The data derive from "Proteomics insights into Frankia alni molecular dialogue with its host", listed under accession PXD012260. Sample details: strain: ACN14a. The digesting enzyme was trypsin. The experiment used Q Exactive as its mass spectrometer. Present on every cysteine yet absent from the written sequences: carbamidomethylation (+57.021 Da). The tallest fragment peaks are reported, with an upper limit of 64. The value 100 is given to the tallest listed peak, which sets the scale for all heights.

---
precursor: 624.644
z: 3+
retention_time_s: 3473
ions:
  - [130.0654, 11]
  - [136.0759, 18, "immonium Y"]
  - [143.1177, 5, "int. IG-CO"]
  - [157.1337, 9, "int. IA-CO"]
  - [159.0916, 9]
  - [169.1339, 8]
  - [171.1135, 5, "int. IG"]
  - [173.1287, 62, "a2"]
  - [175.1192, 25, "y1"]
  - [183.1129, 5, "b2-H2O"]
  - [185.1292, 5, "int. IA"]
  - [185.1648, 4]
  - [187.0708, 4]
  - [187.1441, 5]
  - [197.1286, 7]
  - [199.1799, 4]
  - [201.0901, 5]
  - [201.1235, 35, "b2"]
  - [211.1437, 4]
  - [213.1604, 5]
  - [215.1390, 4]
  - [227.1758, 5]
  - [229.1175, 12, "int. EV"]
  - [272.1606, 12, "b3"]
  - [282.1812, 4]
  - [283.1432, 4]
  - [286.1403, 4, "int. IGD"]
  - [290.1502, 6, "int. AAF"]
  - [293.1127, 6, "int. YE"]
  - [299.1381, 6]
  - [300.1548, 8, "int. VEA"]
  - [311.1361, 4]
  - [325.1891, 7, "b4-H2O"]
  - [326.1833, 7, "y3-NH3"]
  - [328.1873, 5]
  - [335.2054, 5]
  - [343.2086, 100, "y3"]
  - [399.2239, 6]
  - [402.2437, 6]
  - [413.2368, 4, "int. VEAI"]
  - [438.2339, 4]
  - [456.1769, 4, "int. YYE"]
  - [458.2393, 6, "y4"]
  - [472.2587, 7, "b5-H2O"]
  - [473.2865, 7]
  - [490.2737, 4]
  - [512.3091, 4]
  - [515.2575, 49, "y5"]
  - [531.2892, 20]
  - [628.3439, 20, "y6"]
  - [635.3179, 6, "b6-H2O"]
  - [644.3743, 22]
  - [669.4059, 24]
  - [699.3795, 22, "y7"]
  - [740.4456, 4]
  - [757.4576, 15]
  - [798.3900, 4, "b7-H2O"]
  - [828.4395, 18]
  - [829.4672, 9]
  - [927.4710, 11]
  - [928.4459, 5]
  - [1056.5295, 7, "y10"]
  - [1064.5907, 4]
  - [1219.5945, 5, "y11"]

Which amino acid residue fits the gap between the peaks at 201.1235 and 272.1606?
A gap of 71.0371 fits alanine (A), residue mass 71.0371.

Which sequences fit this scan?
1. SIAAFYYEVEAIGDPAR - near certain, 99%